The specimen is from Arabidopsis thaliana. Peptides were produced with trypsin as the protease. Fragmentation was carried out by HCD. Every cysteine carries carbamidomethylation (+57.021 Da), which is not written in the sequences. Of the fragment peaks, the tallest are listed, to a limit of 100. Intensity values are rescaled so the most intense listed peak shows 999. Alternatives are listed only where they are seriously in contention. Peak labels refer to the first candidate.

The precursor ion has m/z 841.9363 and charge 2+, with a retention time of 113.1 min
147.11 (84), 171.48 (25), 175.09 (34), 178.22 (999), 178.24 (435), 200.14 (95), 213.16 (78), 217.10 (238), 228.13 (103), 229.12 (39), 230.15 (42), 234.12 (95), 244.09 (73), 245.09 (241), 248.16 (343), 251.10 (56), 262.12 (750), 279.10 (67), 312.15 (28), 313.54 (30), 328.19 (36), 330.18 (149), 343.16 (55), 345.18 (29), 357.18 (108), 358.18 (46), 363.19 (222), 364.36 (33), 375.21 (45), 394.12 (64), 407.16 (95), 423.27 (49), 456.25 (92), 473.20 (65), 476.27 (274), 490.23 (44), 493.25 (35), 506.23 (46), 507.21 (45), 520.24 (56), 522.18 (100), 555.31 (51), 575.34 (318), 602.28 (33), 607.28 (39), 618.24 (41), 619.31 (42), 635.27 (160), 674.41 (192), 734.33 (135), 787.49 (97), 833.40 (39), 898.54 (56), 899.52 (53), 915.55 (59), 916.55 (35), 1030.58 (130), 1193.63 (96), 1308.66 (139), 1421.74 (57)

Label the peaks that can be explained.
* 147.11 = y1
* 200.14 = internal NL-CO
* 213.16 = internal IV
* 228.13 = internal NL
* 229.12 = internal LD
* 230.15 = y2-H2O
* 234.12 = a2
* 244.09 = internal DQ
* 245.09 = b2-NH3
* 248.16 = y2
* 251.10 = internal DY-CO
* 262.12 = b2
* 279.10 = internal DY
* 328.19 = internal VLD
* 343.16 = internal NLD
* 345.18 = y3-H2O
* 357.18 = internal DQI
* 358.18 = b3-NH3
* 363.19 = y3
* 375.21 = b3
* 394.12 = internal DYD
* 407.16 = internal YDQ
* 456.25 = internal DQIV
* 473.20 = b4-NH3
* 476.27 = y4
* 490.23 = b4
* 507.21 = internal LDYD
* 522.18 = internal DYDQ
* 575.34 = y5
* 674.41 = y6
* 787.49 = y7
* 898.54 = y8-NH3
* 915.55 = y8
* 1030.58 = y9
* 1193.63 = y10
* 1308.66 = y11
* 1421.74 = y12

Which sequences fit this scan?
FNLDYDQIVVLDTK - secure, 99%